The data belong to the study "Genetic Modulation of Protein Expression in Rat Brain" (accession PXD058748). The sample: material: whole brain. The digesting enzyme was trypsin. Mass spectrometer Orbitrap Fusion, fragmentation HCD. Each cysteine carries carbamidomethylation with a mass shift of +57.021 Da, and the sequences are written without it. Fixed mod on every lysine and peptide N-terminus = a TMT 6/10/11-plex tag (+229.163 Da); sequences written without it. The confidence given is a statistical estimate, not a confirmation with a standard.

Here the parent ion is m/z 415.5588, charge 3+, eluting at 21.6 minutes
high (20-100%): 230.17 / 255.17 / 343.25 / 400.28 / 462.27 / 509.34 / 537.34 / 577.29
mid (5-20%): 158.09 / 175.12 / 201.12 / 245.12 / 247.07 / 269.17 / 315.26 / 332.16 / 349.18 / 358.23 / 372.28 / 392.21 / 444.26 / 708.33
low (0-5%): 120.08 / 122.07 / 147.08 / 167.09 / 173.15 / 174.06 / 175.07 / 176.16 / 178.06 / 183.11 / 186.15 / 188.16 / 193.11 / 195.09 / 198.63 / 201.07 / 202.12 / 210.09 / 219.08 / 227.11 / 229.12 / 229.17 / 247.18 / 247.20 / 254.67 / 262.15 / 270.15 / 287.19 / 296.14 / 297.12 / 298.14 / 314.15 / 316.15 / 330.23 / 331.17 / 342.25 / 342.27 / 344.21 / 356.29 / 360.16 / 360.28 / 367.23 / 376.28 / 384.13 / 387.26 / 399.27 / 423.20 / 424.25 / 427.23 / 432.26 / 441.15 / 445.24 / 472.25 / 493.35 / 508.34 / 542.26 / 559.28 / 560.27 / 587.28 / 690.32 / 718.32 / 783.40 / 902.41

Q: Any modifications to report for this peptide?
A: The answer is no.

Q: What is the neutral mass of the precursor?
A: 1243.655 Da, calculated as (m/z − 1.00728) × 3.

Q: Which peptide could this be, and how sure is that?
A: LGHMDLSSR - firm

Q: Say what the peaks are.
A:
y1 175.12
y2 262.15
y3 349.18
y4 462.27
y5 577.29
y6 708.33
y7++ 423.20
y8 902.41
b1 343.25
b2 400.28
b3 537.34
b3++ 269.17
b5 783.40
b5++ 392.21
y1-NH3 158.09
y2-NH3 245.12
y3-H2O 331.17
y3-NH3 332.16
y4-H2O 444.26
y4-NH3 445.24
y5-H2O 559.28
y5-NH3 560.27
y6-H2O 690.32
a1 315.26
a2 372.28
a3 509.34
int(SS-CO) 147.08
int(GH-CO) 167.09
int(SS) 175.07
int(LS-H2O) 183.11
int(GH) 195.09
int(LS) 201.12
int(MD-CO) 219.08
int(DL) 229.12
int(MD) 247.07
int(DLS-H2O) 298.14
int(DLS) 316.15
int(MDL) 360.16
int(HMD) 384.13
int(GHMD) 441.15
cleaved tag 230.17

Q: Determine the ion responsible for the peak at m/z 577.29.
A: mz=577.29; ion=y5; description=the last 5 residues (DLSSR), charge 1+